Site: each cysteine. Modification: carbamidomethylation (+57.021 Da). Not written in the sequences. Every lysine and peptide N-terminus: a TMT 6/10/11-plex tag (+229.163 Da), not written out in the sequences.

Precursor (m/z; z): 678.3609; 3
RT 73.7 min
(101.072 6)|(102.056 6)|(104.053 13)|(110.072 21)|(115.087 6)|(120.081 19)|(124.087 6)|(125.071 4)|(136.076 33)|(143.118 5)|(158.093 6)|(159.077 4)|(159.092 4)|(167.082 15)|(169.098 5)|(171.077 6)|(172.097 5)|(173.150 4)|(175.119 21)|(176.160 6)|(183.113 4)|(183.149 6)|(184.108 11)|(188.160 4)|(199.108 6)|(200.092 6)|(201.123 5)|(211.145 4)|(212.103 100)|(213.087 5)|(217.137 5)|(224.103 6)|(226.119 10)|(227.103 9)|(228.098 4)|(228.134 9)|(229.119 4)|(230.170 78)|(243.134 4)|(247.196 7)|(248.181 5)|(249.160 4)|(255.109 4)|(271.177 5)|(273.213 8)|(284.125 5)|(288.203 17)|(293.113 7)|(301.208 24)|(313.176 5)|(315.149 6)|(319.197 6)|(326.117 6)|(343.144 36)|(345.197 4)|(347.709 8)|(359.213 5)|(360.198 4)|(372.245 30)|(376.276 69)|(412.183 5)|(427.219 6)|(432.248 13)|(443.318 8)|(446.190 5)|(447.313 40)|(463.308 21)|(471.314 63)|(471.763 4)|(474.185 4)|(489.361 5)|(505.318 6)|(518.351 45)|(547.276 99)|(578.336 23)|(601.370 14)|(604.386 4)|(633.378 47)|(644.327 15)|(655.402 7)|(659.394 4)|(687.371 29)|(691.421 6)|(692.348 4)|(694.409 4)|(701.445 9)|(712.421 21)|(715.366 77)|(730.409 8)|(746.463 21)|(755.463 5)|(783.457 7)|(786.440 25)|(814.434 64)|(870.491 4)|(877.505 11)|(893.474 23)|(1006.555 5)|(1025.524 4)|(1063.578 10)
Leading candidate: AMDPAVPNMMIDAAK (confident, 99%)
Modified residues: only the fixed ones
Matched intensity: 50%
Bond coverage: 13 of 14
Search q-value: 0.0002
Taxon: Mus musculus
Measured neutral mass: 2032.061 Da
Stretches of unproven order: P7-N8
Fragment annotation: immonium M = 104.05, cleaved tag = 230.17, a1+ = 273.21, internal-DPA = 284.13, b1+ = 301.21, internal-PNM = 343.14, y1+ = 376.28, b2+ = 432.25, y2+ = 447.31, internal-PNMM = 474.19, y3+ = 518.35, b3+ = 547.28, y4+ = 633.38, b4+ = 644.33, a5+ = 687.37, b5+ = 715.37, y5+ = 746.46, a6+ = 786.44, b6+ = 814.43, y6+ = 877.51, b7-H2O+ = 893.47, b8+ = 1025.52
Another precursor seems to contribute: AAVPSGASTGIYEALELR (3+, m/z 678.71): y1+ = 175.12, y2+ = 288.20, b2+ = 372.25, b3+ = 471.31, y5+ = 601.37, b5+ = 655.40, b6+ = 712.42, y6+ = 730.41, b7+ = 783.46, b8+ = 870.49, y8+ = 1006.56, y9+ = 1063.58

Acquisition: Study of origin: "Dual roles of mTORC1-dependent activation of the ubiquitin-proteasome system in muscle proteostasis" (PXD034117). Origin (species): Mus musculus. Sample details: material: skeletal muscle. Cleavage enzyme: trypsin. The spectra were recorded on Q Exactive HF.